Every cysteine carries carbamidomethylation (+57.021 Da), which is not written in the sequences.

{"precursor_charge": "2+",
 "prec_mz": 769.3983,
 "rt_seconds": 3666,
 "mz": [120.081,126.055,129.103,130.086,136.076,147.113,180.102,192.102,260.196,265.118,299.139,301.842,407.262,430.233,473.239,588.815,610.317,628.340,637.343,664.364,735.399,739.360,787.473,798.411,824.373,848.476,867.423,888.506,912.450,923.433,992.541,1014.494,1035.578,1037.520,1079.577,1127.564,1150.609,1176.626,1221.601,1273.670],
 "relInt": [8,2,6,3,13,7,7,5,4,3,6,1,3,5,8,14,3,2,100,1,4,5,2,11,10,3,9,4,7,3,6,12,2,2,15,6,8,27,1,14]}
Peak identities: 147.113 [y1 +K]; 260.196 [y2 +L]; 407.262 [y3 +F]; 664.364 [y5 +EQ]; 735.399 [y6 +A]; 848.476 [y7 +L]; 992.541 [y9 +GS]; 1079.577 [y10 +S]; 1176.626 [y11 +P]; 588.815 [y11^2]; 1273.670 [y12 +P]; 637.343 [y12^2]; 265.118 [b2 +YT]; 129.103 [y1-18]; 130.086 [y1-17]; 628.340 [y12-18^2]; 120.081 [imm(F)]; 136.076 [imm(Y)]
Leading candidate: YTPPSGSLAEQFLK - very high
Explained intensity: 66%
Backbone bonds with an ion: 10 of 13
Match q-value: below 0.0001
Species: Sordaria macrospora
Neutral mass: 1536.782 Da
Order taken from the database: Y1-T2, G6-S7, E10-Q11

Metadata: Species of origin: Sordaria macrospora. The sample: strain: R19027 (wild type); genotype: wild type; genome: PRJNA391581; material: mycelium; time: 7 days; medium: BMM liquid medium; method: trypsin digestion, pH 8. The enzyme used for digestion was trypsin.